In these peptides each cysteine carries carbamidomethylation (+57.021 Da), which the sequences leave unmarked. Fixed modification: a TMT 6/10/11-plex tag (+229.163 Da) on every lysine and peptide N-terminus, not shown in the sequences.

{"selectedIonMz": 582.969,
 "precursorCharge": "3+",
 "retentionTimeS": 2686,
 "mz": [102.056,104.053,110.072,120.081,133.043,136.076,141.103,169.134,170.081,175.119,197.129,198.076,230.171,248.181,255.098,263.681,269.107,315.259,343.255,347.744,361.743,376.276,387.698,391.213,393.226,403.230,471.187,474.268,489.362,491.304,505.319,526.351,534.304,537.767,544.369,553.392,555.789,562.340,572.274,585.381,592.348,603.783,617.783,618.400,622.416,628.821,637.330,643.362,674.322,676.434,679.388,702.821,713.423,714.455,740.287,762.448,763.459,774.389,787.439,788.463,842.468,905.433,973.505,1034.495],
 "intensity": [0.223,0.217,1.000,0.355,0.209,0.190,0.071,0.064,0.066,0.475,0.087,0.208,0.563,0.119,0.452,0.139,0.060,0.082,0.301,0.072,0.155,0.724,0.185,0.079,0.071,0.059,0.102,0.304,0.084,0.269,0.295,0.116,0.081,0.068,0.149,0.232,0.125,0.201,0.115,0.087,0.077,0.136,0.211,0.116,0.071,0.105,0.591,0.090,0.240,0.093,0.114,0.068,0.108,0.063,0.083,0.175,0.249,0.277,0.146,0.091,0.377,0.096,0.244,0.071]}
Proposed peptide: LPLCEMHYALDR
Certainty: 99%
Mods: only the fixed ones; Chemical formula: C74[13C]4H124N19[15N]O21S2; Monoisotopic mass: 1745.8796 Da; Share of listed intensity explained: 48%; Bonds covered: 9 of 11
Matched peaks: 102.056 [imm. E]; 104.053 [imm. M]; 110.072 [imm. H]; 133.043 [imm. C(cam)]; 136.076 [imm. Y]; 175.119 [y1]; 230.171 [tag ion]; 315.259 [a1]; 343.255 [b1]; 387.698 [y6^2+]; 403.230 [y3]; 474.268 [y4]; 553.392 [b3]; 555.789 [b7^2+]; 637.330 [y5]; 702.821 [y11^2+]; 713.423 [b4]; 774.389 [y6]; 842.468 [b5]; 905.433 [y7]; 973.505 [b6]

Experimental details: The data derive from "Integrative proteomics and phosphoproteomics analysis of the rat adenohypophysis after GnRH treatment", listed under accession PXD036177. The sample comes from Rattus norvegicus. Recorded for this sample: material: adenohypophysis; multiplexed conditions: negative control and GnRH (gonadorelin) treated. The protease used was trypsin. Instrument = Q Exactive HF; fragmentation = HCD.